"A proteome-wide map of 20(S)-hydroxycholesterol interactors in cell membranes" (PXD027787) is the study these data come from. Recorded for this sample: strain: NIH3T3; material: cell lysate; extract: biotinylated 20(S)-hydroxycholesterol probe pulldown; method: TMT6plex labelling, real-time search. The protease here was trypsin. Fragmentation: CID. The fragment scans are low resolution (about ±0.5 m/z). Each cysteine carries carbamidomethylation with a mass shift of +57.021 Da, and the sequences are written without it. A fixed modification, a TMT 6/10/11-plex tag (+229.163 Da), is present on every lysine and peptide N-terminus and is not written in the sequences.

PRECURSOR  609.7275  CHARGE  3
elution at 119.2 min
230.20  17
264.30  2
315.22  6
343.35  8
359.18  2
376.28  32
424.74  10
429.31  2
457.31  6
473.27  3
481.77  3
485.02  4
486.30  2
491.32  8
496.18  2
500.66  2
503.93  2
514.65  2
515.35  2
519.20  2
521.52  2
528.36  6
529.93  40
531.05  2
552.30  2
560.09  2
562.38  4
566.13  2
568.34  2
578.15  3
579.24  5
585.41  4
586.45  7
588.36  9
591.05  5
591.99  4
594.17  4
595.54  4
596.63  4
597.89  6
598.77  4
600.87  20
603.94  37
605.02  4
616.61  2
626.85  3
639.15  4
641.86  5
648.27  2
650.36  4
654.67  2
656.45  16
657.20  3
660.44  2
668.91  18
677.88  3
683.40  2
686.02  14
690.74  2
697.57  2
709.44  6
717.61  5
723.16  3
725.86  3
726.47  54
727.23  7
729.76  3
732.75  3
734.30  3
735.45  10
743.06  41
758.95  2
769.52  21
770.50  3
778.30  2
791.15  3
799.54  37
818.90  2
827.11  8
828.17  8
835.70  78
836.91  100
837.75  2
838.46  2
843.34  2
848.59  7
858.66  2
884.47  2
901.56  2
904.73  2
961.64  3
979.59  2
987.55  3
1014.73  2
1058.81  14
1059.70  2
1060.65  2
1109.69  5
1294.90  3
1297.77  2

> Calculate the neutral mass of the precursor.
Neutral mass = 3 × (m/z − 1.00728) = 1826.161 Da.

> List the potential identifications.
INAQLPLKDK
Conf.: 0.99

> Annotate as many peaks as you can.
mz,ion
376.28,y1 +K
491.32,y2 +D
1058.81,y5 +PLK
529.93,y5++
586.45,y6++ +L
686.02,y8++ +AQ
743.06,y9++ +N
343.35,b1 +I
457.31,b2 +N
528.36,b3 +A
656.45,b4 +Q
769.52,b5 +L
979.59,b7 +PL
668.91,b8++ +K
726.47,b9++ +D
424.74,y3++ or b6-H2O++
603.94,parent-H2O+++
770.50,b5 isotope
1059.70,y5 isotope

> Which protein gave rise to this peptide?
Dephospho-CoA kinase domain-containing protein (Dcakd, Q8BHC4), residues 159 to 168.